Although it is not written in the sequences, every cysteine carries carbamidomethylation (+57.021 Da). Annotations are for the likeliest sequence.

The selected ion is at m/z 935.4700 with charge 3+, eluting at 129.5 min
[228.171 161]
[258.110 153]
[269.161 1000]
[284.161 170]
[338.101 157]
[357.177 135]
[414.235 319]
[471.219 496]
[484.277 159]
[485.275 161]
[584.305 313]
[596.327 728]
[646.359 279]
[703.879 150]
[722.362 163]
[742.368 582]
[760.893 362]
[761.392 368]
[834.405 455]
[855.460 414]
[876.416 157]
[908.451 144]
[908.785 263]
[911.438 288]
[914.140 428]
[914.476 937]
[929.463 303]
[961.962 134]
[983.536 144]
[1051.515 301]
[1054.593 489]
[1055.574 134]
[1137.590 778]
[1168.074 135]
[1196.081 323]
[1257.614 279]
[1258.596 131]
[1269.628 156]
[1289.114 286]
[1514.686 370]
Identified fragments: y2 +LH = 269.161, y4 +SD = 471.219, y5 +L = 584.305, y7 +SA = 742.368, y8 +L = 855.460, y11 +PNA = 1137.590, y14 +DDM(ox) = 1514.686, y17++ +AHV = 911.438, y23++ = 1196.081, y25++ +AD = 1289.114, b2 +KV = 228.171, b4 +AD = 414.235, b5 +A = 485.275, b11 = 1054.593, b12++ +H = 596.327, b15++ +VDD = 760.893, b16++ +M(ox) = 834.405, prec-CH4SO+++ = 914.140, prec-H2O+++ = 929.463, int ADA = 258.110, int VADA = 357.177, b15++ 13C = 761.392, prec-CH4SO+++ 13C = 914.476
Possible sequences: {"KVADALTNAVAHVDDM(ox)PNALSALSDLH": "confident"}
Modifications: oxidation on M16
Precursor mass error: +2.5 ppm
Backbone bonds with an ion: 14 of 26
Protein match: Hemoglobin subunit alpha (HBA1, P69905)
Precursor neutral mass: 2803.388 Da
Residues the ladder does not order: K1-V2, A3-D4, L6-V10, P17-A19, S21-A22, S24-D25, L26-H27

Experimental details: Origin (species): Homo sapiens. The sample: material: erythroid cells differentiated from umbilical cord blood; fraction: SCX fraction 4; method: label-free, Q Exactive. Frag. method: HCD.